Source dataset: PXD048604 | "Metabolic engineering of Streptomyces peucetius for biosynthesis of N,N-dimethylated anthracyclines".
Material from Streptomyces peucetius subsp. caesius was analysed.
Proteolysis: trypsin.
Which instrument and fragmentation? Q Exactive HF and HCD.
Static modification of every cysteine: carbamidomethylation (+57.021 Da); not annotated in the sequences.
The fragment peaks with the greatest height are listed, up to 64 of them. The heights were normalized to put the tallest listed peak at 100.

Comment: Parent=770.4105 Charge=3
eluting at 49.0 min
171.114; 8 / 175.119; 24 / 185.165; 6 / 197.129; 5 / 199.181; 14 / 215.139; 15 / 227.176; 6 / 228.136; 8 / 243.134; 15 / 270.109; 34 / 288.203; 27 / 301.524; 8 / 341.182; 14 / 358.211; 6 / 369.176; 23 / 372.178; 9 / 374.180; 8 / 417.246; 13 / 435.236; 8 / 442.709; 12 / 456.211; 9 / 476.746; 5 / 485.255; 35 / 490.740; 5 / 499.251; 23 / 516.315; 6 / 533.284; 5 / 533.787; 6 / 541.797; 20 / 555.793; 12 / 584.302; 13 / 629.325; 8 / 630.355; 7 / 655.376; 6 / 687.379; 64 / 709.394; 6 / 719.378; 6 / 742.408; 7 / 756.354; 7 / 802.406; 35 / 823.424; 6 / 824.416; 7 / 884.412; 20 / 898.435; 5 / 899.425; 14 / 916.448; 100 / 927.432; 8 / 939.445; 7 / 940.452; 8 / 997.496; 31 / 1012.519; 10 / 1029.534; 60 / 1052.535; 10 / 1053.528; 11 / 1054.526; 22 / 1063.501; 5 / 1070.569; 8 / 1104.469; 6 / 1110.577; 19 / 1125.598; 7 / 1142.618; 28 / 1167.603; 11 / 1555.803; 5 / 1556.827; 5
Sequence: GLPGDVSKGDQILINDGNVELR
Match probability: 99%
Calculated monoisotopic mass: 2308.2023 Da | Precursor mass error: +3.2 ppm | Matched intensity: 59% | Bond coverage: 13 of 21 | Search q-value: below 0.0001 | Measured neutral mass: 2308.210 Da | Order taken from the database: G1-L2, P3-K8, G9-Q11
Fragment assignments: 175.119 y1 | 288.203 y2 | 417.246 y3 | 516.315 y4 | 630.355 y5 | 687.379 y6 | 802.406 y7 | 916.448 y8 | 1029.534 y9 | 1142.618 y10 | 1555.803 y14 | 171.114 b2 | 1054.526 b11 | 1167.603 b12 | 584.302 b12++ | 898.435 y8-H2O | 899.425 y8-NH3 | 1125.598 y10-NH3 | 199.181 internal IL-CO | 215.139 internal EL-CO | 227.176 internal IL | 228.136 internal IN | 243.134 internal EL | 270.109 internal PGD | 369.176 internal PGDV | 456.211 internal PGDVS